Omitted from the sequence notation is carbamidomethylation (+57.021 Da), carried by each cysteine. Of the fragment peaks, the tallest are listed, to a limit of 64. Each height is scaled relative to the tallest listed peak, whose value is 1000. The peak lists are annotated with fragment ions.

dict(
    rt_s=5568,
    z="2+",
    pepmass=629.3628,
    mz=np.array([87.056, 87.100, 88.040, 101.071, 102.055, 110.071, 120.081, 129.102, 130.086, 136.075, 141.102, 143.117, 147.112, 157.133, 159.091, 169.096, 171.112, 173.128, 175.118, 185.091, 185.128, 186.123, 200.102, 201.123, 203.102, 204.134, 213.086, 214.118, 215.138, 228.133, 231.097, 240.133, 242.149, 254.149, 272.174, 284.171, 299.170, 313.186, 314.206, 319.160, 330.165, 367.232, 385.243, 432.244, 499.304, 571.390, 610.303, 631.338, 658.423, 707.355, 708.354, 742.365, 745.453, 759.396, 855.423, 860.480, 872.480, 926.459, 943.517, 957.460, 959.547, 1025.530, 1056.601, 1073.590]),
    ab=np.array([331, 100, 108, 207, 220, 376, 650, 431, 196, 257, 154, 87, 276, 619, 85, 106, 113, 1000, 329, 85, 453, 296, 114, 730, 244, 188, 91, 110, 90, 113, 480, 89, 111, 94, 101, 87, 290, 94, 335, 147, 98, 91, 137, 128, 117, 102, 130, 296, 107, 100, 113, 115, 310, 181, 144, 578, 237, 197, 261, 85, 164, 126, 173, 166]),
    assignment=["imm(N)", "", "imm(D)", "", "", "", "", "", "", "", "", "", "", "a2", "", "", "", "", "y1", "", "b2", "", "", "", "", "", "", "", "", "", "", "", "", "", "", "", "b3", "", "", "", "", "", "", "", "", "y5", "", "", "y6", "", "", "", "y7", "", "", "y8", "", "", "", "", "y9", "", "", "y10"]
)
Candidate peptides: {"ALNVDSSGILLR": "secure, 99%"}
Monoisotopic mass: 1256.7089 Da | Precursor mass error: +1.7 ppm | Matched intensity: 25% | Bond coverage: 7 of 11 | Protein: Apoptosis inducing factor mitochondria associated 4 (aifm4, A0A671XKV5) | Residues the ladder does not order: A1-L2, G8-L11

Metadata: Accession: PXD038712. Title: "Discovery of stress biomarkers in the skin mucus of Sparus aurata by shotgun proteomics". The sample derives from Sparus aurata. Experimental condition: material: skin mucus; treatment: hypoxia. Proteolysis was carried out with trypsin. Acquired on Q Exactive.